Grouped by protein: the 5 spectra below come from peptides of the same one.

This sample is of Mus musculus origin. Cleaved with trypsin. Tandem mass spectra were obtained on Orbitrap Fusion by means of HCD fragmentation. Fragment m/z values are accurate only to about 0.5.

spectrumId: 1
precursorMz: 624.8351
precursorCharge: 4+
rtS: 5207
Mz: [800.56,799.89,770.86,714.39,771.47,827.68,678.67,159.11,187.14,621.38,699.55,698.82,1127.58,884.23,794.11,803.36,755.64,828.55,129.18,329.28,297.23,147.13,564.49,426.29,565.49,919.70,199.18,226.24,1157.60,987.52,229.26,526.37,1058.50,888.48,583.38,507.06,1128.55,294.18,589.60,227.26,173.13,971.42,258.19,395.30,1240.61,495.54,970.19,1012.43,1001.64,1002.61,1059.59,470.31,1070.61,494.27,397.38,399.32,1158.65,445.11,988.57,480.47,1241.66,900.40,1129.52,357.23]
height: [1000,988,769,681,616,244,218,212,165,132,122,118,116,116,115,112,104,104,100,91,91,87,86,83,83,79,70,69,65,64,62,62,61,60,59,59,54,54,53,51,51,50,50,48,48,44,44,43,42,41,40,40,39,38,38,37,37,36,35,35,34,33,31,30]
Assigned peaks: 147.13 y1 +K; 294.18 y2 +F; 395.30 y3 +T; 1012.43 y9; 1127.58 y10 +D; 564.49 y10++; 1240.61 y11 +I; 698.82 y13++ +GV; 755.64 y14++ +L; 1070.61 y19++; 714.39 y19+++; 770.86 y21+++ +GL; 799.89 y22+++ +S; 187.14 b2 +VS; 357.23 b4 +GL; 888.48 b8; 987.52 b9 +V; 1157.60 b11 +LG; 129.18 y1-H2O; 226.24 b3-H2O; 159.11 a2; 329.28 a4; 426.29 a5; 794.11 y22-H2O+++ or y22-NH3+++; 988.57 b9 13C; 1128.55 y10 13C; 1158.65 b11 13C; 1241.66 y11 13C
Putative IDs:
  VSGLPRYDVLGVIDSCKEAVTFK - 0.99

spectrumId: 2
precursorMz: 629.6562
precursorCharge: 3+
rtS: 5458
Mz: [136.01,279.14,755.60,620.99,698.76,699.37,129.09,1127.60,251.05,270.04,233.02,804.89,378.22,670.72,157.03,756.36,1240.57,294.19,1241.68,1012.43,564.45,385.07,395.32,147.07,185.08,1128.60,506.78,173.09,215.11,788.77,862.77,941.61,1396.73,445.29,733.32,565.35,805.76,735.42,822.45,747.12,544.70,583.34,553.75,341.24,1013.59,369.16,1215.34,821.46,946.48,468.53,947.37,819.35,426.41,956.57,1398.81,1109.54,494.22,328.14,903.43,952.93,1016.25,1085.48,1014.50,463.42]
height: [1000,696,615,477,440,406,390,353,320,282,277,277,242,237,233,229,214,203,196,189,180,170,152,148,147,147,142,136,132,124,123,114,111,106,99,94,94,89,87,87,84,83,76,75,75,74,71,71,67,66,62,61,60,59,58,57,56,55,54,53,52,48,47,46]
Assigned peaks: 147.07 y1 +K; 294.19 y2 +F; 395.32 y3 +T; 494.22 y4 +V; 822.45 y7 +KEA; 1012.43 y9 +SC; 506.78 y9++; 1127.60 y10 +D; 564.45 y10++; 1240.57 y11 +I; 620.99 y11++; 670.72 y12++ +V; 1396.73 y13 +G; 698.76 y13++; 755.60 y14++ +L; 804.89 y15++ +V; 862.77 y16++ +D; 279.14 b2 +YD; 378.22 b3 +V; 747.12 b14++; 129.09 y1-H2O; 1109.54 y10-H2O; 251.05 a2; 136.01 imm(Y); 1013.59 y9 13C; 1128.60 y10 13C; 1241.68 y11 13C
Putative IDs:
  YDVLGVIDSCKEAVTFK - 0.99

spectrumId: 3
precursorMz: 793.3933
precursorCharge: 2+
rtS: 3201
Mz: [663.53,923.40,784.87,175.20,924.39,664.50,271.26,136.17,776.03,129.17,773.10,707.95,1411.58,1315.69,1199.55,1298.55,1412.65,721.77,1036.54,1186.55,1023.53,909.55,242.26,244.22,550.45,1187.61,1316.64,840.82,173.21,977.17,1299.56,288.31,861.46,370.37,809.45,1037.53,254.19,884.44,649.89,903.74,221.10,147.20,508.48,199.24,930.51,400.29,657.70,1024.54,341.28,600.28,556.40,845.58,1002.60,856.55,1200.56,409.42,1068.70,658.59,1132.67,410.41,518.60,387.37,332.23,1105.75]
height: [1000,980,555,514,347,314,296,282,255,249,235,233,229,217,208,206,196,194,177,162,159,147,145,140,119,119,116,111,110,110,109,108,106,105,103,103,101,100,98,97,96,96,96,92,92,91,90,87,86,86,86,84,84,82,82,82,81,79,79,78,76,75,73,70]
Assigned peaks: 175.20 y1 +R; 288.31 y2 +L; 387.37 y3 +V; 550.45 y4 +Y; 663.53 y5 +L; 909.55 y7 +MD; 1023.53 y8 +N; 1186.55 y9 +Y; 1315.69 y10 +E; 400.29 b4; 923.40 b8; 1036.54 b9 +L; 1199.55 b10 +Y; 600.28 b10++; 1298.55 b11 +V; 1411.58 b12 +L; 370.37 y3-NH3; 254.19 b3-NH3; 271.26 b3 or y2-NH3; 784.87 parent-H2O++; 136.17 imm(Y); 664.50 y5 13C; 924.39 b8 13C; 1024.54 y8 13C; 1037.53 b9 13C; 1187.61 y9 13C; 1200.56 b10 13C; 1299.56 b11 13C; 1316.64 y10 13C; 1412.65 b12 13C
Putative IDs:
  GGREYNMDLYVLR - 0.99

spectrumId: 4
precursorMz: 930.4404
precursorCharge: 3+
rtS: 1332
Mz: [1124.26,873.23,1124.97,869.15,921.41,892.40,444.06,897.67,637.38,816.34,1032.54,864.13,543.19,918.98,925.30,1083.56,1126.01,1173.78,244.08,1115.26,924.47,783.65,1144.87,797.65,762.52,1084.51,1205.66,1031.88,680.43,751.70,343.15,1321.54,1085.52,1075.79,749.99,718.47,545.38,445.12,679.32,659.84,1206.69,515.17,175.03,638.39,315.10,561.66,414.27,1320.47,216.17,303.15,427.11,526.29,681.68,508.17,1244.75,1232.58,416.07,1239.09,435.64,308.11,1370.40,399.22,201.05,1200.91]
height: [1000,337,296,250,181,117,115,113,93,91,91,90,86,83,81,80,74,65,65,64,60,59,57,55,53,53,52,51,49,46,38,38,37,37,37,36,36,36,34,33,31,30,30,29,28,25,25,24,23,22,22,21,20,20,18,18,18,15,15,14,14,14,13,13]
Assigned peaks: 175.03 y1 +R; 303.15 y2 +K; 680.43 y12++; 1031.88 y19++; 1075.79 y20++ +S; 1124.26 y21++ +P; 1173.78 y22++ +V; 864.13 y24+++ +NE; 201.05 b2 +AE; 315.10 b3 +N; 444.06 b4 +E; 543.19 b5 +V; 816.34 b16++; 414.27 y3-H2O; 427.11 b4-NH3; 526.29 b5-NH3; 445.12 b4 13C
Putative IDs:
  AENEVPSPASSHHSSNQPASLTEEKR - 0.99

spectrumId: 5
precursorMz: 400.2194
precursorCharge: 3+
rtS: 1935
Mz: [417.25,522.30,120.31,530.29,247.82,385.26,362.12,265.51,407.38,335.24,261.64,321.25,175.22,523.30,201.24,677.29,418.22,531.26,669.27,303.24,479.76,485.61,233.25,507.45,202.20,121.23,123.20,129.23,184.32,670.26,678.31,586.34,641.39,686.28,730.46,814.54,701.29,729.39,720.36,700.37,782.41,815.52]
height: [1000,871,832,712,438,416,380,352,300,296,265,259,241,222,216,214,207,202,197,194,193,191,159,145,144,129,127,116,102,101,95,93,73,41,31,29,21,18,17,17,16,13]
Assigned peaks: 175.22 y1 +R; 303.24 y2 +Q; 417.25 y3 +N; 530.29 y4 +L; 265.51 y4++; 677.29 y5 +F; 814.54 y6 +H; 485.61 y7++ +R; 362.12 y8+++ +L; 385.26 b3 +DLR; 522.30 b4 +H; 669.27 b5 +F; 335.24 b5++; 782.41 b6 +L; 201.24 a2; 641.39 a5; 261.64 b4++ or b6+++; 418.22 y3 13C; 523.30 b4 13C; 531.26 y4 13C; 670.26 b5 13C; 678.31 y5 13C; 815.52 y6 13C
Putative IDs:
  DLRHFLNQR - 0.99

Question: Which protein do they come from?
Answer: Membrane-associated guanylate kinase, WW and PDZ domain-containing protein 1 (Magi1, Q6RHR9).

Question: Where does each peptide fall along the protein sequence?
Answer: VSGLPRYDVLGVIDSCKEAVTFK (78-100), YDVLGVIDSCKEAVTFK (84-100), DLRHFLNQR (111-119), AENEVPSPASSHHSSNQPASLTEEKR (924-949), GGREYNMDLYVLR (1148-1160).

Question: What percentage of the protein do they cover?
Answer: The peptides include 71 of the 1471 residues of the protein (5%).